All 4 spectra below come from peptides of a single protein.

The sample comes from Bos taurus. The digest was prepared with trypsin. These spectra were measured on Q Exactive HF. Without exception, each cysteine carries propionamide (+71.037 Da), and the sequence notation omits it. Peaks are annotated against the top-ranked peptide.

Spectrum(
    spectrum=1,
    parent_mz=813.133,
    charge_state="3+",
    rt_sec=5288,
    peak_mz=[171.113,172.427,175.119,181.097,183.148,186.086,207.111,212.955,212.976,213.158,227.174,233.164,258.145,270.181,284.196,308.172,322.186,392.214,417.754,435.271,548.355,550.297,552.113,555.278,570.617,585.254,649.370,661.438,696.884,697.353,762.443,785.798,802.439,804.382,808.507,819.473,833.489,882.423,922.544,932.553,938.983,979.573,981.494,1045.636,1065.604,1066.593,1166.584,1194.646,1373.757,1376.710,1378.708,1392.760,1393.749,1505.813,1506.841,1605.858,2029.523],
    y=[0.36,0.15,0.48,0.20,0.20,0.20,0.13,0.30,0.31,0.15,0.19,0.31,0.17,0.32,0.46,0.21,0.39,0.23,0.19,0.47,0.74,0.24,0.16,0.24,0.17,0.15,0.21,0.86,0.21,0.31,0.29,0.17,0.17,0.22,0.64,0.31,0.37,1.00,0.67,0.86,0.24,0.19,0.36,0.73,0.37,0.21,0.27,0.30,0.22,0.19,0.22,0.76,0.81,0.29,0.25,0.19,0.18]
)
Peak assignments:
171.113 → b2
175.119 → y1
213.158 → int. IV
227.174 → int. LL
270.181 → int. GIV
284.196 → b3
308.172 → int. AHV
322.186 → y2
435.271 → y3
548.355 → y4
585.254 → int. PTEE(me)N
661.438 → y5
696.884 → y11++
808.507 → y6
833.489 → b8
922.544 → y7
932.553 → b9
1045.636 → b10
1065.604 → y8
1194.646 → y9
1392.760 → y11
1505.813 → y12
Sequences that fit:
* IGIVELAHVLPTEE(me)NFLLLFR (90%)

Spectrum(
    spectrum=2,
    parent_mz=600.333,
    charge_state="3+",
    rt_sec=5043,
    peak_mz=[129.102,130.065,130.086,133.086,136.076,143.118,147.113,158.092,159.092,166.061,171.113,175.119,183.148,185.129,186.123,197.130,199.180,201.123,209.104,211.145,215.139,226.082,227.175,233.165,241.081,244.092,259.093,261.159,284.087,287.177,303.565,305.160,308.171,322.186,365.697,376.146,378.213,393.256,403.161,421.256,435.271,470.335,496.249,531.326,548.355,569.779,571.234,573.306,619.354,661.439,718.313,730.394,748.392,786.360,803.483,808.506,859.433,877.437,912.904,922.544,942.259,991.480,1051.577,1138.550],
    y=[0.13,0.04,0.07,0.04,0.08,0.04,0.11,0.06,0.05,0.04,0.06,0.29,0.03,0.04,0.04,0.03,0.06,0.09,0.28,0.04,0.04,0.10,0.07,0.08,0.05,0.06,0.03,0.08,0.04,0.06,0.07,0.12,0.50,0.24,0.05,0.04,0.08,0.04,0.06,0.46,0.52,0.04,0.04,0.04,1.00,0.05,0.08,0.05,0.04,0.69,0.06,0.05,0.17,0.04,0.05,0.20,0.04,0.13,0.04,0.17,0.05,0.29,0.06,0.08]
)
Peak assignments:
158.092 → y1-NH3
175.119 → y1
183.148 → int. LP-CO
199.180 → int. LL-CO
209.104 → b2
211.145 → int. LP
226.082 → int. EN-H2O
227.175 → int. LL
233.165 → int. FL-CO
241.081 → int. EE-H2O
244.092 → int. EN
259.093 → int. EE
261.159 → int. FL
305.160 → y2-NH3
308.171 → b3
322.186 → y2
365.697 → b7-H2O++
421.256 → b4
435.271 → y3
496.249 → b9++
531.326 → y4-NH3
548.355 → y4
569.779 → b10++
571.234 → int. PTEEN
619.354 → b6
661.439 → y5
730.394 → b7-H2O
748.392 → b7
808.506 → y6
859.433 → b8-H2O
877.437 → b8
922.544 → y7
991.480 → b9
1051.577 → y8
1138.550 → b10
Sequences that fit:
* AHVLPTEENFLLLFR (99%)

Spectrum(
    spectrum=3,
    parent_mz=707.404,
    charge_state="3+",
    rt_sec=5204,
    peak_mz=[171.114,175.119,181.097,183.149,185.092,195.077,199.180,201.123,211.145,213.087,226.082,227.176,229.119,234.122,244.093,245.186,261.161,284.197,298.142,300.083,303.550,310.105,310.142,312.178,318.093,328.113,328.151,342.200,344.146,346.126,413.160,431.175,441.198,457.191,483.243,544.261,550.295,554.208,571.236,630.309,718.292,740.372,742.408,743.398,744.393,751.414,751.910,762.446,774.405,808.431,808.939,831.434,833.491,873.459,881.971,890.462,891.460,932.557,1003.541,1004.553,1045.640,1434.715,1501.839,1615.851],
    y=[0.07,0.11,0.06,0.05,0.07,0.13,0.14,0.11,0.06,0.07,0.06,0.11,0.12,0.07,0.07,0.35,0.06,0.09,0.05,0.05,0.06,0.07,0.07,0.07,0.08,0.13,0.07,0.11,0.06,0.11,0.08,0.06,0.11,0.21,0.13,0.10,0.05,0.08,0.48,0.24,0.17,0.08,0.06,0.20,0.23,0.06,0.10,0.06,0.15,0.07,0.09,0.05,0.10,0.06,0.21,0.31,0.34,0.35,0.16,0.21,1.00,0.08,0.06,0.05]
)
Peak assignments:
171.114 → b2
227.176 → y2-H2O
245.186 → y2
284.197 → b3
310.142 → int. PTE-H2O
328.151 → int. PTE
342.200 → int. IVE
457.191 → int. PTEE
571.236 → int. PTEEN
742.408 → b14-H2O++
751.414 → b14++
751.910 → b14++ isotope
808.431 → b15++
808.939 → b15++ isotope
833.491 → b8
873.459 → b16-NH3++
881.971 → b16++
932.557 → b9
1045.640 → b10
1501.839 → b14
1615.851 → b15
Sequences that fit:
* IGIVELAHVLPTEENFLLL (99%)

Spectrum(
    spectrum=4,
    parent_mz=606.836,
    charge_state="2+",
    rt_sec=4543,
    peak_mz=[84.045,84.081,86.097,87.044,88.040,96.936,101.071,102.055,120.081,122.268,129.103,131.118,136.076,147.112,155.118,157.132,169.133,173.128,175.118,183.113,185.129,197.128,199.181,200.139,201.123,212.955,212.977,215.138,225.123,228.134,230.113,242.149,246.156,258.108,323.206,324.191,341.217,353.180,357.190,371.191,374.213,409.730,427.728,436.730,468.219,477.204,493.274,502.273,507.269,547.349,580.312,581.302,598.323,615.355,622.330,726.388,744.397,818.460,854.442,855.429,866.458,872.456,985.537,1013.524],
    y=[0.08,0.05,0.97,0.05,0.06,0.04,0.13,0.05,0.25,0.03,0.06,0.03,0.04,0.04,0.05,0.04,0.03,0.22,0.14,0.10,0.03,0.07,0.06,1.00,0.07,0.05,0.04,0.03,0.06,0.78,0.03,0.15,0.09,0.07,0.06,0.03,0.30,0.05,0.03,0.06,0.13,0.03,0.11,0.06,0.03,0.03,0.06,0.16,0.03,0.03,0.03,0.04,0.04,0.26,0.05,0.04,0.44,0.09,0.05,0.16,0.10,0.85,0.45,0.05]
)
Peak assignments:
84.045 → Imm-E-H2O
86.097 → Imm-L/I
101.071 → Imm-Q
102.055 → Imm-E
175.118 → y1
200.139 → a2
228.134 → b2
230.113 → int. QE-CO
242.149 → int. IQ
246.156 → y2
258.108 → int. QE
323.206 → b3-H2O
324.191 → b3-NH3
341.217 → b3
353.180 → int. IQE-H2O
357.190 → y3-NH3
371.191 → int. IQE
374.213 → y3
427.728 → y7-H2O++
436.730 → y7++
493.274 → y8++
502.273 → y4
580.312 → b5-H2O
598.323 → b5
615.355 → y5
726.388 → y6-H2O
744.397 → y6
854.442 → y7-H2O
855.429 → y7-NH3
872.456 → y7
985.537 → y8
Sequences that fit:
* NLIQELQQAR (99%)

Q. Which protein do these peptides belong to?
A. Calbindin (CALB1, P04467).

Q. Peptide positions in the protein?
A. NLIQELQQAR (38-47), IGIVELAHVLPTEENFLLL (73-91), IGIVELAHVLPTEENFLLLFR (73-93), AHVLPTEENFLLLFR (79-93).

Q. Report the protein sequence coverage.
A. 31 of 261 residues (12%).